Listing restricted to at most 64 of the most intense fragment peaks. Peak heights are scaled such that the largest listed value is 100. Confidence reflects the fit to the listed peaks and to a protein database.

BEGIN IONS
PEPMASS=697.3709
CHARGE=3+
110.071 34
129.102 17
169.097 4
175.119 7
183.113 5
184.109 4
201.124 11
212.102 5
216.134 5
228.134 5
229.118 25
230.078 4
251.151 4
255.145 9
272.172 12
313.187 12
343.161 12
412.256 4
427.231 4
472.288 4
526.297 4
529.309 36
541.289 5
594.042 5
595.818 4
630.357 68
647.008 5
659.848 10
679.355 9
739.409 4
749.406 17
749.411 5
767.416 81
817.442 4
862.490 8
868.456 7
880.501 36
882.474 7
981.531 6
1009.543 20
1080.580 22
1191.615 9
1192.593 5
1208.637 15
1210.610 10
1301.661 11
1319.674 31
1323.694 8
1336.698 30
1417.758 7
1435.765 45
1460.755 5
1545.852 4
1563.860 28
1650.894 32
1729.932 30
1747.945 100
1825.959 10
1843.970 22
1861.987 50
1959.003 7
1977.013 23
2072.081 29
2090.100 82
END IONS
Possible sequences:
#1 LDNPSKVQQAELHTGSLPR - 0.99
Modifications: none; Monoisotopic mass: 2089.0916 Da; Error: -0.4 ppm; Matched intensity: 89%; Protein's organism: Homo sapiens; Peptide ends: one end was not made by the enzyme
Labelled peaks:
110.071  imm. H
175.119  y1
184.109  int(NP-CO)
201.124  a2
212.102  int(NP)
216.134  int(SK)
228.134  y4-NH3 2+
229.118  b2
230.078  int(DN)
251.151  int(LH)
255.145  y2-NH3
272.172  y2
313.187  int(PSK)
343.161  b3
412.256  int(PSKV)
427.231  int(NPSK)
472.288  y4
529.309  y5
541.289  b10 2+
595.818  y11-H2O 2+
630.357  y6
659.848  y12-H2O 2+
749.406  y7-H2O
767.416  y7
817.442  y15-NH3 2+
862.490  y8-H2O
880.501  y8
882.474  b8
1009.543  y9
1080.580  y10
1191.615  y11-NH3
1192.593  b11-H2O
1208.637  y11
1210.610  b11
1319.674  y12-NH3
1323.694  b12
1336.698  y12
1417.758  y13-H2O
1435.765  y13
1460.755  b13
1545.852  y14-H2O
1563.860  y14
1650.894  y15
1729.932  y16-H2O
1747.945  y16
1843.970  y17-H2O
1861.987  y17
1959.003  y18-H2O
1977.013  y18
2090.100  p

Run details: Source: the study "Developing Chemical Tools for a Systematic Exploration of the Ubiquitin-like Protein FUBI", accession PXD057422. Taxonomy: Homo sapiens. The sample: strain: HEK293T; material: cell lysate pulldown; extract: neutravidin affinity pulldown. Cleavage enzyme: trypsin. Instrument: Orbitrap Exploris 480. Processing: isotope clusters collapsed and converted to charge 1; other peaks left as measured.